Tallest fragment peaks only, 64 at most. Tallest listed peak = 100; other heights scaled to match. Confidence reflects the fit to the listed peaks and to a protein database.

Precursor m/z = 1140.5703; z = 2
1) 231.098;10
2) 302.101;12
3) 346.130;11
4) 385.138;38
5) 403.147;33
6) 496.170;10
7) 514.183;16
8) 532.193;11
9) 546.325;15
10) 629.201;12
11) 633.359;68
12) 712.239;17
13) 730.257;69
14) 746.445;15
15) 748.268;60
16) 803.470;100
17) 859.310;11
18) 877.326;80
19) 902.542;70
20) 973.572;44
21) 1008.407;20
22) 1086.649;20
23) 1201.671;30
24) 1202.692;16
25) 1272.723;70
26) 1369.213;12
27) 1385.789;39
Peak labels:
546.325  y5
633.359  y6
746.445  y7
803.470  y8
902.542  y9
973.572  y10
1086.649  y11
1201.671  y12
1272.723  y13
1385.789  y14
302.101  b3
403.147  b4
532.193  b5
748.268  b7
1008.407  b9
385.138  b4-H2O
514.183  b5-H2O
629.201  b6-H2O
730.257  b7-H2O
877.326  b8-H2O
231.098  int(ET)
Best hit: (+27.99)-SGETEDTFIADLAVGLSTGQIK
ID confidence: moderate
Competing matches: S(+27.99)GETEDTFIADLAVGLSTGQIK - very weak
Measured neutral mass: 2279.126 Da

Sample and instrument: The biological source of the sample is Arabidopsis thaliana. Recorded for this sample: strain: Col-0; genotype: wild type; material: seedlings (cotyledons); treatment: lincomycin; time: 6 days after sowing; extract: soluble protein fraction. Protease for the digest: trypsin. Spectra were acquired on Q Exactive.